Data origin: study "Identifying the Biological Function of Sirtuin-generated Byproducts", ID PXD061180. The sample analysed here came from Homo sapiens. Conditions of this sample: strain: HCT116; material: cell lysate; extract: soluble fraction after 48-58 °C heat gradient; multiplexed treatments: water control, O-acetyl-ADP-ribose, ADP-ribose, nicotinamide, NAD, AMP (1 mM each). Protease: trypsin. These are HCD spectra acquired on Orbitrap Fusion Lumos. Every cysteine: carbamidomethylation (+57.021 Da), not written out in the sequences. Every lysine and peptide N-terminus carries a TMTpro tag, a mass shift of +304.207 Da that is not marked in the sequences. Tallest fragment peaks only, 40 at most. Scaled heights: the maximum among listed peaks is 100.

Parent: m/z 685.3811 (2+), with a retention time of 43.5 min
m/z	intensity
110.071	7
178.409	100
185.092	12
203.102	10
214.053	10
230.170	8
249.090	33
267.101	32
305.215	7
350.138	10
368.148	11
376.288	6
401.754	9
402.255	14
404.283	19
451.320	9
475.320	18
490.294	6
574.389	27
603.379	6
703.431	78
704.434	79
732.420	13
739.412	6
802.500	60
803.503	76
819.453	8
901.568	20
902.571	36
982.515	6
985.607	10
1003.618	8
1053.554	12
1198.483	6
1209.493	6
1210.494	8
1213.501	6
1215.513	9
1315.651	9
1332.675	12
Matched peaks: 267.101 is y2 | 368.148 is y3 | 404.283 is b1 | 475.320 is b2 | 574.389 is b3 | 703.431 is b4 | 802.500 is b5 | 901.568 is b6 | 203.102 is y2-CH4SO | 249.090 is y2-H2O | 350.138 is y3-H2O | 376.288 is a1 | 305.215 is whole tag
Rank 1: VAVEVVTTM(ox)T (confidence 0.99)
Molecular formula: C53[13C]7H105N11[15N]2O20S | Calculated monoisotopic mass: 1368.7495 Da | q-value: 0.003 | Specificity: one end was not made by the enzyme